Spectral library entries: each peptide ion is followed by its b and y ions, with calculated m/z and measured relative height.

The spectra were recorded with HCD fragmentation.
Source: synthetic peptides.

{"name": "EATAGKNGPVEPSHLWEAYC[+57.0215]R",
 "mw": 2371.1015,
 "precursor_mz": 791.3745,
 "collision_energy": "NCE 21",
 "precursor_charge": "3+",
 "mz_array": [175.119, 302.135, 558.288, 567.761, 569.250, 659.803, 672.331, 688.334, 698.293, 724.325, 729.353, 744.876, 773.859, 822.385, 837.915, 850.896, 884.372, 902.437, 907.918, 997.456, 1000.476, 1035.994, 1054.516, 1086.518, 1099.502, 1318.600],
 "intensity_array": [9, 10, 12, 14, 18, 100, 13, 48, 23, 24, 10, 66, 12, 14, 18, 19, 59, 20, 34, 25, 24, 14, 53, 24, 11, 21],
 "annotation": ["y1", "b3", "b6", "y8 2+", "y4", "y10 2+", "b7", "b14 2+", "y5", "y11 2+", "b8", "b15 2+", "y12 2+", "y13 2+", "b16 2+", "y14 2+", "y6", "b17 2+", "y15 2+", "y7", "y17 2+", "y18 2+", "b11", "y19 2+", "b20 2+", "y10"]}

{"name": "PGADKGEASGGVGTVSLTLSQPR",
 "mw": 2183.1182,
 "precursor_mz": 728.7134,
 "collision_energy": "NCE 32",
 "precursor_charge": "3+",
 "mz_array": [155.081, 175.119, 226.119, 272.172, 328.156, 341.146, 351.201, 363.674, 400.230, 407.190, 407.743, 435.701, 464.212, 469.241, 487.262, 513.746, 526.262, 542.257, 592.781, 600.346, 642.315, 655.305, 685.831, 701.394, 726.342, 792.897, 813.374, 814.478, 870.395, 901.510, 927.417, 1000.579, 1026.485, 1083.506, 1101.626, 1158.648, 1184.554, 1283.623],
 "intensity_array": [5, 4, 6, 24, 1, 14, 1, 1, 11, 1, 1, 1, 11, 9, 44, 11, 4, 8, 10, 39, 3, 10, 4, 82, 11, 1, 8, 31, 5, 100, 20, 21, 14, 6, 6, 16, 6, 2],
 "annotation": ["b2", "y1", "b3", "y2", "b7 2+", "b4", "y6 2+", "b8 2+", "y3", "b9 2+", "y7 2+", "b10 2+", "b11 2+", "b5", "y4", "b12 2+", "b6", "b13 2+", "b14 2+", "y5", "b15 2+", "b7", "b16 2+", "y6", "b8", "b18 2+", "b9", "y7", "b10", "y8", "b11", "y9", "b12", "b13", "y10", "y11", "b14", "b15"]}

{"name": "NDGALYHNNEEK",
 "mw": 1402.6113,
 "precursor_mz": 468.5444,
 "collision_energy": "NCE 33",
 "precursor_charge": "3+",
 "mz_array": [147.113, 230.077, 276.155, 287.099, 358.136, 385.675, 386.175, 405.198, 467.207, 519.241, 523.749, 587.778, 633.284, 634.283, 645.291, 770.343, 771.342, 885.385, 933.406, 1046.490],
 "intensity_array": [26, 21, 27, 5, 6, 60, 17, 4, 100, 12, 37, 24, 48, 12, 9, 41, 18, 1, 20, 4],
 "annotation": ["y1", "b2", "y2", "b3", "b4", "y6 2+", "b7 2+", "y3", "y7 2+", "y4", "y8 2+", "y10 2+", "y5", "b6", "y11 2+", "y6", "b7", "b8", "y7", "y8"]}

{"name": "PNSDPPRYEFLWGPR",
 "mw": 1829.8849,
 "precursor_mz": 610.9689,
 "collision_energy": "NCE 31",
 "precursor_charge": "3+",
 "mz_array": [165.100, 175.119, 212.103, 258.140, 299.135, 329.193, 414.162, 515.273, 612.320, 628.357, 660.846, 709.372, 766.886, 775.425, 810.402, 867.423],
 "intensity_array": [1, 5, 11, 3, 3, 2, 13, 4, 2, 2, 3, 100, 2, 4, 10, 21],
 "annotation": ["y3 2+", "y1", "b2", "y4 2+", "b3", "y3", "b4", "y4", "y9 2+", "y5", "y10 2+", "y11 2+", "y12 2+", "y6", "y13 2+", "y14 2+"]}

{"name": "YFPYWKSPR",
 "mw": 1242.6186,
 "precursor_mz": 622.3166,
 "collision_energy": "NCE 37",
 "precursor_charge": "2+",
 "mz_array": [175.119, 272.172, 311.139, 337.193, 359.204, 418.724, 467.251, 487.299, 540.785, 673.378, 836.441, 933.494, 1080.562],
 "intensity_array": [15, 11, 8, 4, 25, 14, 45, 39, 4, 90, 49, 100, 4],
 "annotation": ["y1", "y2", "b2", "y5 2+", "y3", "y6 2+", "y7 2+", "y4", "y8 2+", "y5", "y6", "y7", "y8"]}

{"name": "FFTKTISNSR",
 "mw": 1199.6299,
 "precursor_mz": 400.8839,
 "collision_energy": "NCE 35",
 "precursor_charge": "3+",
 "mz_array": [175.119, 262.151, 295.144, 376.194, 396.192, 403.230, 453.754, 463.226, 527.288, 576.310, 625.334, 677.358, 805.453, 906.500],
 "intensity_array": [11, 9, 3, 12, 1, 8, 3, 59, 2, 41, 3, 100, 16, 4],
 "annotation": ["y1", "y2", "b2", "y3", "b3", "y7 2+", "y8 2+", "y4", "y9 2+", "y5", "b5", "y6", "y7", "y8"]}

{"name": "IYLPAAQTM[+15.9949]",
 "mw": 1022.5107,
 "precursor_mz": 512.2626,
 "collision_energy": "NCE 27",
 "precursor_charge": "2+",
 "mz_array": [166.053, 267.101, 277.155, 390.239, 395.159, 466.197, 487.292, 537.234, 558.329, 629.366, 634.286, 747.371, 757.424, 858.472, 910.434],
 "intensity_array": [32, 39, 100, 15, 8, 6, 1, 3, 3, 5, 82, 20, 5, 3, 2],
 "annotation": ["y1", "y2", "b2", "b3", "y3", "y4", "b4", "y5", "b5", "b6", "y6", "y7", "b7", "b8", "y8"]}

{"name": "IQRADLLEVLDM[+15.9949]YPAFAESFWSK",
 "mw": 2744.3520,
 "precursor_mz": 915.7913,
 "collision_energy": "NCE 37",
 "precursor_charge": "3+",
 "mz_array": [147.113, 234.145, 242.150, 292.661, 349.203, 398.251, 405.745, 420.224, 469.288, 470.267, 519.801, 567.293, 584.315, 585.285, 633.856, 654.325, 697.399, 783.367, 810.483, 854.390, 854.404, 939.526, 1001.473, 1038.594, 1072.510, 1151.678, 1169.563, 1266.705, 1332.626, 1413.741, 1576.804],
 "intensity_array": [8, 22, 4, 2, 3, 5, 3, 26, 2, 16, 8, 17, 32, 9, 4, 21, 28, 13, 31, 16, 16, 100, 14, 35, 10, 9, 36, 28, 4, 4, 2],
 "annotation": ["y1", "y2", "b2", "b5 2+", "b6 2+", "b3", "b7 2+", "y3", "b4", "b8 2+", "b9 2+", "y4", "b5", "y10 2+", "b11 2+", "y5", "b6", "y6", "b7", "y14 2+", "y7", "b8", "y8", "b9", "y9", "b10", "y10", "b11", "y11", "b12", "b13"]}

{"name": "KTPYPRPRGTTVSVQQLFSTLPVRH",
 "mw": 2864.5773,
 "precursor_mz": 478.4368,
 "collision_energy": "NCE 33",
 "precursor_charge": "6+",
 "mz_array": [156.077, 230.150, 254.653, 311.195, 312.178, 319.515, 361.719, 405.235, 411.246, 419.235, 452.258, 475.605, 478.769, 481.269, 508.299, 514.291, 535.311, 556.978, 571.321, 599.664, 621.383, 628.349, 677.883, 686.381, 708.396, 712.904, 715.392, 721.399, 722.431, 770.933, 809.463, 834.963, 898.992, 956.531],
 "intensity_array": [91, 5, 17, 4, 25, 1, 3, 8, 4, 4, 3, 15, 21, 27, 100, 23, 3, 7, 3, 3, 11, 13, 3, 4, 3, 22, 3, 26, 17, 23, 14, 9, 2, 3],
 "annotation": ["y1", "b2", "y4 2+", "y5 2+", "y2", "y8 3+", "y6 2+", "y7 2+", "y3", "b11 3+", "b12 3+", "y12 3+", "y8 2+", "b13 3+", "y4", "b14 3+", "y9 2+", "b15 3+", "y15 3+", "b16 3+", "y5", "b11 2+", "b12 2+", "b18 3+", "y19 3+", "y12 2+", "b19 3+", "b13 2+", "y6", "b14 2+", "y7", "b15 2+", "b16 2+", "y8"]}